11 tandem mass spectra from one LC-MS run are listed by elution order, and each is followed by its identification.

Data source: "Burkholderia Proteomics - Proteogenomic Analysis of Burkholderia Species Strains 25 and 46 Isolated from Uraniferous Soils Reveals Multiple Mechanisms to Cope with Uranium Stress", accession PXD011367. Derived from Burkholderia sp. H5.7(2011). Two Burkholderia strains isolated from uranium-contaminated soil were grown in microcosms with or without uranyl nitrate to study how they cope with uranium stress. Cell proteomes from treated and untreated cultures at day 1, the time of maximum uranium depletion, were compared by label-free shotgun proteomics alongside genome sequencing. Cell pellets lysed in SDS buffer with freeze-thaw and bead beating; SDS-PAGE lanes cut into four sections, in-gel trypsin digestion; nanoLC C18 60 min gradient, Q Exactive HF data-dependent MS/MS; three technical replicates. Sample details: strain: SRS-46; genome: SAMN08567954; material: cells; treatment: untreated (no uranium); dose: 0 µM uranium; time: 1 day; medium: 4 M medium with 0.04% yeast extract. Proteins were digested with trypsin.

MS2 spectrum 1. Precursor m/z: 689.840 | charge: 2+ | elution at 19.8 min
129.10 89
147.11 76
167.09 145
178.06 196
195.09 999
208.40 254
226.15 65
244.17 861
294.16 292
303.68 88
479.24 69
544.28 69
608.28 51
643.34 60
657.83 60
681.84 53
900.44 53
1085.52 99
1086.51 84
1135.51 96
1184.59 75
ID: GHVNAEQVQGDPK
Confidence in the match: very strong
Matched peaks:
| m/z | ion |
|---|---|
| 129.10 | y1-H2O |
| 147.11 | y1 |
| 167.09 | a2 |
| 195.09 | b2 |
| 226.15 | y2-H2O |
| 244.17 | y2 |
| 294.16 | b3 |
| 479.24 | b5 |
| 544.28 | y5 |
| 608.28 | b6 |
| 643.34 | y6 |
| 900.44 | y8 |
| 1085.52 | y10 |
| 1135.51 | b11 |
| 1184.59 | y11 |

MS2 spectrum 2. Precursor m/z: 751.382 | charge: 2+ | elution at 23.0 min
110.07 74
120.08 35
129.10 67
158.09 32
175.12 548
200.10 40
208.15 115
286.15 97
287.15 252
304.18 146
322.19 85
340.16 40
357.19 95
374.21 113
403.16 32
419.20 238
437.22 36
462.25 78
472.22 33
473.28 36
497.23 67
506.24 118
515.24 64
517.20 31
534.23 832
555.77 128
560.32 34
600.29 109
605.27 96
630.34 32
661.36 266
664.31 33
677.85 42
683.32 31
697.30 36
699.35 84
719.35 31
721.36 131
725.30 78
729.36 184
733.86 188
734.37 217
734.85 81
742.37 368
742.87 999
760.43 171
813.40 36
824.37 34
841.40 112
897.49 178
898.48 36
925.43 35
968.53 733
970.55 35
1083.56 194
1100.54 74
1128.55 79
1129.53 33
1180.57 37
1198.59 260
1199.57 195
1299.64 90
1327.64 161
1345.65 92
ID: FRDDAHVTSVAQR
Confidence in the match: very strong
Matched peaks:
| m/z | ion |
|---|---|
| 110.07 | imm. H |
| 120.08 | imm. F |
| 158.09 | y1-NH3 |
| 175.12 | y1 |
| 200.10 | int. AQ |
| 286.15 | y2-NH3 |
| 287.15 | b2-NH3 |
| 304.18 | b2 |
| 357.19 | y3-NH3 |
| 374.21 | y3 |
| 419.20 | b3 |
| 473.28 | y4 |
| 506.24 | b9-H2O(2+) |
| 515.24 | b9(2+) |
| 517.20 | b4-NH3 |
| 534.23 | b4 |
| 555.77 | b10-H2O(2+) |
| 560.32 | y5 |
| 600.29 | b11(2+) |
| 605.27 | b5 |
| 661.36 | y6 |
| 677.85 | y12(2+) |
| 725.30 | b6-NH3 |
| 742.37 | parent-H2O(2+) |
| 742.87 | parent-NH3(2+) |
| 760.43 | y7 |
| 813.40 | a7 |
| 824.37 | b7-NH3 |
| 841.40 | b7 |
| 897.49 | y8 |
| 968.53 | y9 |
| 1083.56 | y10 |
| 1128.55 | b10 |
| 1180.57 | y11-H2O |
| 1198.59 | y11 |
| 1199.57 | b11 |
| 1299.64 | a12 |
| 1327.64 | b12 |

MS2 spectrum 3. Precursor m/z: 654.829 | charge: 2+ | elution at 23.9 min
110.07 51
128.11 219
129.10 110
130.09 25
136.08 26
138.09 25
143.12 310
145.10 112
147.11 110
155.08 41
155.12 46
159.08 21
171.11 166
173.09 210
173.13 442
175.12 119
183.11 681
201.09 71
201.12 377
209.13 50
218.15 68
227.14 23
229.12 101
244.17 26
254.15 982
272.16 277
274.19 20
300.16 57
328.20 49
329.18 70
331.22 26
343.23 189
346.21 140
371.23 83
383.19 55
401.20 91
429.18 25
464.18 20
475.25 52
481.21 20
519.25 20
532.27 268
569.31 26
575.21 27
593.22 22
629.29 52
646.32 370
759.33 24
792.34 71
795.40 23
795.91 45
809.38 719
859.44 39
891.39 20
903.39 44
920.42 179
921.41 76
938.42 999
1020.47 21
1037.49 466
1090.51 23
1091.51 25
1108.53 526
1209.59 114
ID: VTAVEYNGEQAK
Confidence in the match: very strong
Matched peaks:
| m/z | ion |
|---|---|
| 129.10 | y1-H2O |
| 130.09 | y1-NH3 |
| 136.08 | imm. Y |
| 143.12 | int. AV-CO |
| 145.10 | int. TA-CO |
| 147.11 | y1 |
| 155.08 | int. TA-H2O |
| 171.11 | int. AV |
| 173.09 | int. TA |
| 173.13 | a2 |
| 183.11 | b2-H2O |
| 201.12 | b2 |
| 218.15 | y2 |
| 229.12 | int. VE |
| 244.17 | a3 |
| 254.15 | b3-H2O |
| 272.16 | b3 |
| 300.16 | int. AVE |
| 328.20 | y3-H2O |
| 329.18 | y3-NH3 |
| 343.23 | a4 |
| 346.21 | y3 |
| 371.23 | b4 |
| 401.20 | int. TAVE |
| 429.18 | int. NGEQ |
| 464.18 | int. EYNG |
| 475.25 | y4 |
| 519.25 | y9(2+) |
| 532.27 | y5 |
| 629.29 | y6-NH3 |
| 646.32 | y6 |
| 809.38 | y7 |
| 920.42 | y8-H2O |
| 938.42 | y8 |
| 1020.47 | y9-NH3 |
| 1037.49 | y9 |
| 1090.51 | y10-H2O |
| 1091.51 | b10 |
| 1108.53 | y10 |

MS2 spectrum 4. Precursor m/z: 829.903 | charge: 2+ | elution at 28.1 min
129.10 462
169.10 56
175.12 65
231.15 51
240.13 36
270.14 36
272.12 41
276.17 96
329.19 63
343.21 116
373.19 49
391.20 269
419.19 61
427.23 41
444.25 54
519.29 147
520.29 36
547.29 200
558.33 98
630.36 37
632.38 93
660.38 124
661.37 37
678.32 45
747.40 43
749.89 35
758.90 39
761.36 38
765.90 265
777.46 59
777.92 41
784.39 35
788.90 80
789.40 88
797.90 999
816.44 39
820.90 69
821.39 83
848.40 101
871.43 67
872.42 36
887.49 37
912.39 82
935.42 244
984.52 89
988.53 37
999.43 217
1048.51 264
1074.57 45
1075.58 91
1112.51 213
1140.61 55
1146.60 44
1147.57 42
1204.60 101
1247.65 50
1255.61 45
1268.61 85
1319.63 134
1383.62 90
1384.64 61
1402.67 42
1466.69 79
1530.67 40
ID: KFDGVLSSM(ox)SM(ox)TPAR
Confidence in the match: very strong
Matched peaks:
| m/z | ion |
|---|---|
| 175.12 | y1 |
| 270.14 | int. TPA |
| 272.12 | int. DGV |
| 276.17 | b2 |
| 343.21 | y3 |
| 373.19 | b3-H2O |
| 391.20 | b3 |
| 419.19 | int. FDGV |
| 427.23 | y4-NH3 |
| 444.25 | y4 |
| 519.29 | a5 |
| 547.29 | b5 |
| 632.38 | a6 |
| 660.38 | b6 |
| 678.32 | y6 |
| 747.40 | b7 |
| 761.36 | y7-CH4SO |
| 797.90 | parent-CH4SO(2+) |
| 820.90 | parent-H2O(2+) |
| 821.39 | parent-NH3(2+) |
| 848.40 | y8-CH4SO |
| 912.39 | y8 |
| 935.42 | y9-CH4SO |
| 999.43 | y9 |
| 1048.51 | y10-CH4SO |
| 1112.51 | y10 |
| 1204.60 | y12-CH4SO |
| 1268.61 | y12 |
| 1319.63 | y13-CH4SO |
| 1383.62 | y13 |
| 1466.69 | b14-H2O |
| 1530.67 | y14 |

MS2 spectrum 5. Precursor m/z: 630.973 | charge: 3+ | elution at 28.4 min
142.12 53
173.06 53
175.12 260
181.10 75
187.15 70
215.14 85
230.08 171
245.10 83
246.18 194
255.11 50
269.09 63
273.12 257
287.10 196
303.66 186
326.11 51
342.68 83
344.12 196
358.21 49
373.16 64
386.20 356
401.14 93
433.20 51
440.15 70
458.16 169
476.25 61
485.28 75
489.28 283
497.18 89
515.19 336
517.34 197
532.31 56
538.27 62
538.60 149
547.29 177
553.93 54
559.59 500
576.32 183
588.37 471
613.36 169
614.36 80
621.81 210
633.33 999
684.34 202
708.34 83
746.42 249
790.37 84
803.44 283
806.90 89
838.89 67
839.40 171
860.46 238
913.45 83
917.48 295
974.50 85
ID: LTPM(ox)QYEVTQHAATER
Confidence in the match: strong
Matched peaks:
| m/z | ion |
|---|---|
| 175.12 | y1 |
| 187.15 | a2 |
| 215.14 | b2 |
| 342.68 | y6(2+) |
| 476.25 | y4 |
| 547.29 | y5 |
| 559.59 | y14(3+) |
| 684.34 | y6 |
| 708.34 | b12(2+) |
| 790.37 | y13(2+) |
| 806.90 | y14-CH4SO(2+) |
| 838.89 | y14(2+) |
| 913.45 | y8 |

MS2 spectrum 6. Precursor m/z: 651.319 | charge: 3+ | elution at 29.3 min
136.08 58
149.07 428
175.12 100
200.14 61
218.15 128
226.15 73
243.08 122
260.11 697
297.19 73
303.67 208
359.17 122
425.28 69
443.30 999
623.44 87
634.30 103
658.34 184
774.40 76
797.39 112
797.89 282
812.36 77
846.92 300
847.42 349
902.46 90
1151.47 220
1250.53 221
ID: MQVYDGENLKDTDPKAK
Confidence in the match: strong
Matched peaks:
| m/z | ion |
|---|---|
| 136.08 | imm. Y |
| 200.14 | y2-H2O |
| 218.15 | y2 |
| 226.15 | int. PK |
| 243.08 | b2-NH3 |
| 260.11 | b2 |
| 297.19 | int. PKA |
| 359.17 | b3 |
| 425.28 | y4-H2O |
| 443.30 | y4 |
| 658.34 | y12(2+) |
| 774.40 | y7 |
| 797.39 | y14(2+) |
| 846.92 | y15(2+) |
| 847.42 | y15(2+) iso1 |

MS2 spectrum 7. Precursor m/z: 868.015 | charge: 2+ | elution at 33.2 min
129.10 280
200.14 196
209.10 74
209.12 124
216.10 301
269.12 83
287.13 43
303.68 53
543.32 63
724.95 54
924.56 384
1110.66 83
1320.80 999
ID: NTAKPISVPVGKPTLGR
Confidence in the match: strong
Protein match: ATP synthase subunit beta (atpD, A0AAQ0JHG7)
Matched peaks:
| m/z | ion |
|---|---|
| 200.14 | int. AK |
| 216.10 | b2 |
| 269.12 | b3-H2O |
| 287.13 | b3 |
| 543.32 | y5 |
| 724.95 | y14(2+) |
| 924.56 | y9 |
| 1110.66 | y11 |
| 1320.80 | y13 |

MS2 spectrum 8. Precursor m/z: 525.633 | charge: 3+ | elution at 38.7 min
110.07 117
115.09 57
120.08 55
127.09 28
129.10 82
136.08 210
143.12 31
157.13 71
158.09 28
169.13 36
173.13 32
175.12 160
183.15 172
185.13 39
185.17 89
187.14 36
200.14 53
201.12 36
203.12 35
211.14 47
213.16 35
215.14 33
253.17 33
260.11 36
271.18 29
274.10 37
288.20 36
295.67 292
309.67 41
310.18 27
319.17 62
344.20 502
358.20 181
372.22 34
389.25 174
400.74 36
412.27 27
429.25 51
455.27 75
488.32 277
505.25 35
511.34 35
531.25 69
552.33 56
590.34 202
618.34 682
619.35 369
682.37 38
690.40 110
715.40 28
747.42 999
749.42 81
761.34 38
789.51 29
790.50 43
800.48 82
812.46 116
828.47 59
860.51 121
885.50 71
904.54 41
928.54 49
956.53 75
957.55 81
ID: IRQGYPIGAMVTLR
Confidence in the match: very strong
Matched peaks:
| m/z | ion |
|---|---|
| 127.09 | b2-NH3(2+) |
| 136.08 | imm. Y |
| 158.09 | y1-NH3 |
| 173.13 | int. VT-CO |
| 175.12 | y1 |
| 183.15 | int. PI-CO |
| 187.14 | int. TL-CO |
| 201.12 | int. VT |
| 211.14 | int. PI |
| 215.14 | int. TL |
| 253.17 | b2-NH3 |
| 260.11 | int. GAM |
| 271.18 | y2-NH3 |
| 288.20 | y2 |
| 309.67 | b5(2+) |
| 310.18 | y5(2+) |
| 358.20 | b6(2+) |
| 372.22 | y3-NH3 |
| 389.25 | y3 |
| 455.27 | b4 |
| 488.32 | y4 |
| 505.25 | int. RQGY |
| 590.34 | a5 |
| 618.34 | b5 |
| 690.40 | y6 |
| 747.42 | y7 |
| 800.48 | a7 |
| 828.47 | b7 |
| 860.51 | y8 |
| 885.50 | b8 |
| 928.54 | a9 |
| 956.53 | b9 |

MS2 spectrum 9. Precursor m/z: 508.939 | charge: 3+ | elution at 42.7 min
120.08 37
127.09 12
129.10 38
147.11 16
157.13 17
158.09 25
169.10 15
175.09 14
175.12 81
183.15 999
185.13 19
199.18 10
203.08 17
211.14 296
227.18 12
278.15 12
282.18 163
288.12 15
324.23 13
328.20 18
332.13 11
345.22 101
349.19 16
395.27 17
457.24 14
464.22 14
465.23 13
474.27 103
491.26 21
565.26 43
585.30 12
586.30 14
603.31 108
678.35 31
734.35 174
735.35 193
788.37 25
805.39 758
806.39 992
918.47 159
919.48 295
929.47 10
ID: VKLEFTELTDAMK
Confidence in the match: strong
Protein match: Aspartate--tRNA(Asp/Asn) ligase (aspS, A0A103R286)
Matched peaks:
| m/z | ion |
|---|---|
| 120.08 | imm. F |
| 129.10 | y1-H2O |
| 147.11 | y1 |
| 211.14 | b2-NH3 |
| 278.15 | y2 |
| 324.23 | b3-NH3 |
| 349.19 | y3 |
| 464.22 | y4 |
| 565.26 | y5 |
| 678.35 | y6 |

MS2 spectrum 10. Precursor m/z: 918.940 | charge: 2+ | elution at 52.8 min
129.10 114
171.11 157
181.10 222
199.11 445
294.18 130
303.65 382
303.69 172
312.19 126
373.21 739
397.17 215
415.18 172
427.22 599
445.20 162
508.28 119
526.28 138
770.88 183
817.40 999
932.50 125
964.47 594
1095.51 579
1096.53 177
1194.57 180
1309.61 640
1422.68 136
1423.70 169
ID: TDPTIDVMFPFAEPEK
Confidence in the match: strong
Protein match: Isoleucine--tRNA ligase (ileS, A0A108D1I4)
Matched peaks:
| m/z | ion |
|---|---|
| 129.10 | y1-H2O |
| 171.11 | int. PT-CO |
| 181.10 | int. PT-H2O |
| 199.11 | int. PT |
| 294.18 | int. PTI-H2O |
| 312.19 | int. PTI |
| 373.21 | y3 |
| 397.17 | b4-H2O |
| 415.18 | b4 |
| 427.22 | int. DPTI |
| 445.20 | int. PFAE |
| 526.28 | int. PTIDV |
| 817.40 | y7 |
| 964.47 | y8 |
| 1095.51 | y9 |
| 1194.57 | y10 |
| 1309.61 | y11 |
| 1422.68 | y12 |

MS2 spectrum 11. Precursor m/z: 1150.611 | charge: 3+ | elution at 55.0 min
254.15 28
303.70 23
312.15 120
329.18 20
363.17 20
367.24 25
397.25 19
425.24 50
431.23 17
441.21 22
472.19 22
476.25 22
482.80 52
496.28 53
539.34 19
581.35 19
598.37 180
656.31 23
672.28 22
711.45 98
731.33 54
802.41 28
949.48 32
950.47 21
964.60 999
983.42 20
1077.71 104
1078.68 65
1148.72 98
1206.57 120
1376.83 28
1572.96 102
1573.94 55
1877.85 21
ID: IFSGAPTQFGAEPNTQAC(cam)PVDLALPGVLPVLNR
Confidence in the match: strong
Matched peaks:
| m/z | ion |
|---|---|
| 254.15 | int. PGV |
| 312.15 | int. PVD |
| 363.17 | int. FSGA |
| 367.24 | int. LPGV |
| 397.25 | y7-NH3(2+) |
| 425.24 | int. PVDL |
| 441.21 | int. PNTQ |
| 472.19 | int. C(cam)PVD |
| 476.25 | b5 |
| 482.80 | y9(2+) |
| 496.28 | int. PVDLA |
| 539.34 | y10(2+) |
| 581.35 | y5-NH3 |
| 598.37 | y5 |
| 672.28 | int. PNTQAC(cam) |
| 711.45 | y6 |
| 802.41 | b8 |
| 949.48 | b9 |
| 964.60 | y9 |
| 1148.72 | y11 |
| 1206.57 | b12 |
| 1376.83 | y13 |
| 1572.96 | y15 |
| 1877.85 | b18 |